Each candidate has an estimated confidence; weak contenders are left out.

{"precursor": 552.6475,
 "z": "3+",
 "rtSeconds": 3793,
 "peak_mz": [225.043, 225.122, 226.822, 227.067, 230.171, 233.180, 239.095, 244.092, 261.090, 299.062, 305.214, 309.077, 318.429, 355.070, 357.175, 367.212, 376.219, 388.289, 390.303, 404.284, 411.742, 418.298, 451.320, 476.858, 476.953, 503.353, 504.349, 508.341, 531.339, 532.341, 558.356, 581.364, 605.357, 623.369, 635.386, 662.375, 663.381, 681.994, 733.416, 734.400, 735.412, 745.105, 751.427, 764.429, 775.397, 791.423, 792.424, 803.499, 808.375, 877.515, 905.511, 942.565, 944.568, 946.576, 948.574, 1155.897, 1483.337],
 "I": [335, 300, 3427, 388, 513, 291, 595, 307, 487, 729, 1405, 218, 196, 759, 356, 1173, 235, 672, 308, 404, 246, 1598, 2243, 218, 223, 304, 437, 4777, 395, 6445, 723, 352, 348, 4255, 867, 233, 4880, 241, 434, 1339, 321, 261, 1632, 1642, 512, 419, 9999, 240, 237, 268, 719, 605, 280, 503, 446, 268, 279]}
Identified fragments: 451.320 is y1, 508.341 is y2, 623.369 is y3, 751.427 is y4, 376.219 is y4^2, 418.298 is b1, 532.341 is b2, 663.381 is b3, 792.424 is b4, 905.511 is b5, 605.357 is y3-18, 733.416 is y4-18, 734.400 is y4-17, 367.212 is y4-18^2, 775.397 is b4-17, 390.303 is a1, 504.349 is a2, 635.386 is a3, 764.429 is a4, 877.515 is a5, 244.092 is internal QD, 261.090 is internal ME, 357.175 is internal IQD, 305.214 is cleaved tag
Candidate: (tmtpro)-LNMEIQDGK(tmtpro)
Reliability: 99%
Other possibilities: none close
Calculated mass: 1654.9209 Da; Matched intensity: 75%; Cleavages seen: 8 of 8; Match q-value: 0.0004; From protein: N-methylhydantoinase B (hyuB, Q6MP11); Location: 212-220; Species: Bdellovibrio bacteriovorus; Observed mass: 1654.921 Da

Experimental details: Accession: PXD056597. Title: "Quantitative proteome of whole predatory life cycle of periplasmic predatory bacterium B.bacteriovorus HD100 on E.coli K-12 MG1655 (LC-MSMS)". The origin of the sample is Bdellovibrio bacteriovorus HD100. Sample details: strain: HD100 and K-12 MG1655; material: cell pellet; genotype: wild type; medium: Ca/HEPES buffer. The peptides come from proteins digested with trypsin. For these measurements the instrument was Orbitrap Fusion Lumos.